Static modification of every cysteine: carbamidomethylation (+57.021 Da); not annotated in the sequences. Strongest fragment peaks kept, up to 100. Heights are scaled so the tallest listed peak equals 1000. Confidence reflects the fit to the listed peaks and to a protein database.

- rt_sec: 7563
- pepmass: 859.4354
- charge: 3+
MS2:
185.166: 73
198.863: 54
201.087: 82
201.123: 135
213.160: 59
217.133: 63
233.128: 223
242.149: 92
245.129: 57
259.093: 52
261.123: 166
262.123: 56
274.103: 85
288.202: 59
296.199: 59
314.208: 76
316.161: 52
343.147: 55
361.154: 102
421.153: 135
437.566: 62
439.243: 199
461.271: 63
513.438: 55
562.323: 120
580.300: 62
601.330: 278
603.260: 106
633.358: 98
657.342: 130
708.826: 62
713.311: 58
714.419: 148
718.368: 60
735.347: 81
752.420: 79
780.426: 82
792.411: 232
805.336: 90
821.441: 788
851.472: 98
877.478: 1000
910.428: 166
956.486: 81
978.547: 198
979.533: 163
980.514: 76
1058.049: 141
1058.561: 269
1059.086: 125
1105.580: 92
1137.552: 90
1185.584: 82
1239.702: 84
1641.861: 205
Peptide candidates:
#1 LVTVDEIGEVEESADIPFATLNSK | 0.90
Elemental formula: C113H182N26O42 | Share of listed intensity explained: 32% | Observed mass: 2575.284 Da | Stretches of unproven order: L1-V2, V4-E6, I7-E9, V10-A14, D15-I16, L21-K24
Assignments: y4 = 461.27, y5 = 562.32, y6 = 633.36, y7 = 780.43, y8 = 877.48, y8(2+) = 439.24, y10 = 1105.58, b2 = 213.16, b3 = 314.21, b6 = 657.34, b9 = 956.49, y11-17(2+) = 580.30, b3-18 = 296.20, b7-18 = 752.42, a2 = 185.17, int SAD = 274.10

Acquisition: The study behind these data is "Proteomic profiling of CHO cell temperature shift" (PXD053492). Sampled organism(s): Cricetulus griseus. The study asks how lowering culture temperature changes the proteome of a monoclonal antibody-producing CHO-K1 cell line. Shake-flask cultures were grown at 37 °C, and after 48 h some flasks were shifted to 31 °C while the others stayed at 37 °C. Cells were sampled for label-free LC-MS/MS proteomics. Sample conditions: strain: CHO-K1 (monoclonal antibody producing); material: cells; medium: SFM-II; treatment: 37 °C (no shift). The peptides result from digestion with trypsin. Instrument and fragmentation method: Orbitrap Eclipse, HCD.